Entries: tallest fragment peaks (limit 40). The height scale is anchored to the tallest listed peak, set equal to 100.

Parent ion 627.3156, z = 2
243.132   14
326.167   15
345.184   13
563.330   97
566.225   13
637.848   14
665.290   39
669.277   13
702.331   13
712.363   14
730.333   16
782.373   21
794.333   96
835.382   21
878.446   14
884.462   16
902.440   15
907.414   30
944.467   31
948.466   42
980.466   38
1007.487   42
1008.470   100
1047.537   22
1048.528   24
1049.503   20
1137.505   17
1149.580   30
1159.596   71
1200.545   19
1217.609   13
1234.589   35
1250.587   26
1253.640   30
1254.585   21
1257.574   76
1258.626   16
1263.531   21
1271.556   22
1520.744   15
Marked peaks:
* 878.446 = y8
* 1007.487 = y9 +E
* 835.382 = b7
* 948.466 = b8 +I
* 1047.537 = b9 +V
Best candidate: FVEDSKEIVTS - 90%
Chemical formula: C55H88N12O21 | Matched intensity: 12% | Cleavages seen: 5 of 10 | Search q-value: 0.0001 | Measured neutral mass: 1252.617 Da | Stretches of unproven order: F1-V2, D4-E7, T10-S11

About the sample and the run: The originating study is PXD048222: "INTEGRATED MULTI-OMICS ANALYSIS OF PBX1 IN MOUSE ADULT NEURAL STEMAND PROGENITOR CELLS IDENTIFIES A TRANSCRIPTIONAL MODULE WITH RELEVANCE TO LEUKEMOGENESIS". The sample is from Mus musculus. Digestion of the proteins employed trypsin. Spectrometer: timsTOF Pro 2. Processing: isotope clusters collapsed and converted to charge 1; other peaks left as measured.